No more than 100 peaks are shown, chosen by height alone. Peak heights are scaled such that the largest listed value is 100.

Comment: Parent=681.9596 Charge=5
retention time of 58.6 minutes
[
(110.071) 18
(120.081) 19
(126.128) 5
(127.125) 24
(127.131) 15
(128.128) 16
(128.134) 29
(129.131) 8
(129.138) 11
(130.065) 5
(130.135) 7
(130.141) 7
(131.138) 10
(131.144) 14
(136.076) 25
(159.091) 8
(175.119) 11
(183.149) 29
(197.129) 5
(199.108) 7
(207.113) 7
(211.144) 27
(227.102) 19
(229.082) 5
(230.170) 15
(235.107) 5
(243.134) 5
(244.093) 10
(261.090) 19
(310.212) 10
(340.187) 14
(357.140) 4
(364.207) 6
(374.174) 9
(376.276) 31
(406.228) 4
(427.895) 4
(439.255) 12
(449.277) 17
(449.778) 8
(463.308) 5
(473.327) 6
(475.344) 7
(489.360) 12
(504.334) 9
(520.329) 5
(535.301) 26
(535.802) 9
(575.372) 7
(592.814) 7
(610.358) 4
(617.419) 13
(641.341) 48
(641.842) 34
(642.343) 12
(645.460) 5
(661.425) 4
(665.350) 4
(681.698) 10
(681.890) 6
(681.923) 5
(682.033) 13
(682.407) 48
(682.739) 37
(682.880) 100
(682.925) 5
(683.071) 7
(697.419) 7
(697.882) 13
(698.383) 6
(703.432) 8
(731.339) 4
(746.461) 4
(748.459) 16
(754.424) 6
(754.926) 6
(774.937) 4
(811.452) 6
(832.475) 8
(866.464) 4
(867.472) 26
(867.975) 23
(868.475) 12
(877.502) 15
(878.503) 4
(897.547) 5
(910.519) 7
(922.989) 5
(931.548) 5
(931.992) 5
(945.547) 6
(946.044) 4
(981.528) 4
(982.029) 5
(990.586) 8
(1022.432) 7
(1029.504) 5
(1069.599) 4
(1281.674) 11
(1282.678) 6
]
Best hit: YASIC(cam)QQNGIVPIVEPEILPDGDHDLK(tmt)R (0.99)
Modifications: carbamidomethylation on C5 and a TMT 6/10/11-plex tag on K27; Backbone bonds with an ion: 13 of 27; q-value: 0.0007; Measured neutral mass: 3404.762 Da; Order taken from the database: Y1-A2, S3-G9, I10-I13, P16-E17, G22-D23, H24-D25, L26-K27
Fragment annotation: 110.071 (imm(H)), 126.128 (reporter), 127.125 (reporter), 127.131 (reporter), 128.128 (reporter), 128.134 (reporter), 129.131 (reporter), 129.138 (reporter), 130.135 (reporter), 130.141 (reporter), 131.138 (reporter), 131.144 (reporter), 136.076 (imm(Y)), 175.119 (y1), 207.113 (a2), 230.170 (whole tag), 235.107 (b2), 310.212 (internal-IVP), 340.187 (internal-PEI), 427.895 (y9³⁺), 439.255 (internal-PIVE), 449.277 (y5²⁺), 449.778 (y5²⁺ M+1), 535.301 (y7²⁺), 535.802 (y7²⁺ M+1), 592.814 (y8²⁺), 641.341 (y9²⁺), 641.842 (y9²⁺ M+1), 642.343 (y9²⁺ M+2), 645.460 (y3), 665.350 (internal-PIVEPE), 697.882 (y10²⁺), 698.383 (y10²⁺ M+1), 754.424 (y11²⁺), 754.926 (y11²⁺ M+1), 867.472 (y13²⁺), 867.975 (y13²⁺ M+1), 868.475 (y13²⁺ M+2), 897.547 (y5), 922.989 (y14-H2O²⁺), 931.992 (y14²⁺), 981.528 (y15²⁺), 982.029 (y15²⁺ M+1), 1022.432 (b9), 1069.599 (y7), 1281.674 (y9), 1282.678 (y9 M+1)

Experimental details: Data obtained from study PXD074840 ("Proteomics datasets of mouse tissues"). Species of origin: Mus musculus. Sample conditions: strain: C57BL/6N; sex: male and female mixed in TMT set. The sample was digested using trypsin. These are HCD spectra acquired on Orbitrap Exploris 240.